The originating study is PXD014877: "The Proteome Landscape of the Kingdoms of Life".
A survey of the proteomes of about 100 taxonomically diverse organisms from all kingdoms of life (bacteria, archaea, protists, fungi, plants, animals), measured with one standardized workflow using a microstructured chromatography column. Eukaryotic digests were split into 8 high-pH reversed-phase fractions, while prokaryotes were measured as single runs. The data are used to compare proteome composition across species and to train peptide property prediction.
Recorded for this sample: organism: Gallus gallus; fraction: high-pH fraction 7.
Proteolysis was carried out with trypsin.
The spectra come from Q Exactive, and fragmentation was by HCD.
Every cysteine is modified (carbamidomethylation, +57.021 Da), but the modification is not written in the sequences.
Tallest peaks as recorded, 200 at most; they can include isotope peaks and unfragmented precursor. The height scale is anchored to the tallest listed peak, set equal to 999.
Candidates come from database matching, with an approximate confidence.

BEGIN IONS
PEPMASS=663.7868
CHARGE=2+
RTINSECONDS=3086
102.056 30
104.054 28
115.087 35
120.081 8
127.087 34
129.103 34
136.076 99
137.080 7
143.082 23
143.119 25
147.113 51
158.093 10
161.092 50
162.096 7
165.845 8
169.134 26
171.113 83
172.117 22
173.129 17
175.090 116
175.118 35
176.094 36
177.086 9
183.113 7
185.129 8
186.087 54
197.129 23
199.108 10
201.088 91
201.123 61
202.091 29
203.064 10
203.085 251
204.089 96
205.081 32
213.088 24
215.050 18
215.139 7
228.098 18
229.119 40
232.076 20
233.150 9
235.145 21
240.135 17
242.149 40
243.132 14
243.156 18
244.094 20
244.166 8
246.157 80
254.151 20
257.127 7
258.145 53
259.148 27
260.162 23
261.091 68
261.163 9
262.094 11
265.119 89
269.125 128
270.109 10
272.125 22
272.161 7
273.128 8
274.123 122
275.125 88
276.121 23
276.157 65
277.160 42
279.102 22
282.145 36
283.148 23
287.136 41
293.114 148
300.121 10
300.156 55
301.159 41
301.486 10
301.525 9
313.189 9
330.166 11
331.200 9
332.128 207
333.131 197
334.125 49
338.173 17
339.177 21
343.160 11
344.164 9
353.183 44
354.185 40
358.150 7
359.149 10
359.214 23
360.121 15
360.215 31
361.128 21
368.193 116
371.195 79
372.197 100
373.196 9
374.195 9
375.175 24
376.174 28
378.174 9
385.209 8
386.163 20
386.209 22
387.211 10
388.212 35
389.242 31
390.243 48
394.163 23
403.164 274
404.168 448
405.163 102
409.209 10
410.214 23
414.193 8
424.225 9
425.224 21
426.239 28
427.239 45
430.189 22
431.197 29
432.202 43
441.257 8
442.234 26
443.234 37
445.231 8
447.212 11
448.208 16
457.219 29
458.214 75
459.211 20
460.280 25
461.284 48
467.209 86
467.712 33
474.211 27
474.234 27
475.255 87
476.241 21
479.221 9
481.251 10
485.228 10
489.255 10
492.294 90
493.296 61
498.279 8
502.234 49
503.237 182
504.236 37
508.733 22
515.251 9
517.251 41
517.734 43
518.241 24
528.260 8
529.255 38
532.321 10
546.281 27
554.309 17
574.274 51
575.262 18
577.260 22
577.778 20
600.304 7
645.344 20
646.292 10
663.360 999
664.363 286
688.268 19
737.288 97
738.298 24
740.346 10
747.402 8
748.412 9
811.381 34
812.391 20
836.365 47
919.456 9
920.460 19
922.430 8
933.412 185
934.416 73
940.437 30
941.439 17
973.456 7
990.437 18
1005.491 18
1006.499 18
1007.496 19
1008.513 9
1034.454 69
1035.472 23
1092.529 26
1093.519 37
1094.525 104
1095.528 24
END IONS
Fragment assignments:
y8+ 933.412
b2+ 293.114
immonium Y 136.076
y6+ 737.288
a2+ 265.119
y8++ 467.209
y2+ 246.157
y8+ iso1 934.416
y9+ 1034.454
y7+ 836.365
y9++ 517.734
y1+ 175.118
y8++ iso1 467.712
immonium E 102.056
y6+ iso1 738.298
b3+ 394.163
y9-H2O++ 508.733
y5+ 577.260
y1-NH3+ 158.093
immonium Y iso1 137.080
Shortlist: {"YETPVCESDAR": "99%"}
Modifications: only the fixed ones
Formula: C54H83N15O22S
Precursor mass error: +2.5 ppm
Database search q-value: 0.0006
From protein: SPARC related modular calcium binding 1 (SMOC1, A0A8V0ZQU9)
Protein positions: 297-307
Species: Gallus gallus
Neutral mass: 1325.559 Da